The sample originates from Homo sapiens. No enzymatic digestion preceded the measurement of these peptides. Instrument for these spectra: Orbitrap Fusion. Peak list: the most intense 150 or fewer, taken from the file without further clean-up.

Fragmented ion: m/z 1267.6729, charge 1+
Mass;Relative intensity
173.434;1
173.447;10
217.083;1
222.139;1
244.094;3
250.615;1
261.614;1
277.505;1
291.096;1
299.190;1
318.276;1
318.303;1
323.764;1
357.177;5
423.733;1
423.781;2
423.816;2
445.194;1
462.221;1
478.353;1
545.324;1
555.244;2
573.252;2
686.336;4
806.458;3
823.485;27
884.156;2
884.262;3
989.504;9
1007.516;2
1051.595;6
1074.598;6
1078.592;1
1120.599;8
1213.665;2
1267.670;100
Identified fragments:
823.485	y6
1051.595	y8
217.083	b2
445.194	b4
573.252	b5
686.336	b6
989.504	b8
806.458	y6-NH3
555.244	b5-H2O
1267.670	prec
244.094	int DQ
357.177	int IDQ
545.324	int QLFR
Top hit: SEIDQLFRIF
P(correct): 0.99
Runners-up: none in contention
PTMs: none
Molecular formula: C59H90N14O17
Error: +3.8 ppm
Matched intensity: 77%
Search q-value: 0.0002
Observed mass: 1266.666 Da
Order not shown by the fragments: S1-E2, I3-D4, F7-R8, I9-F10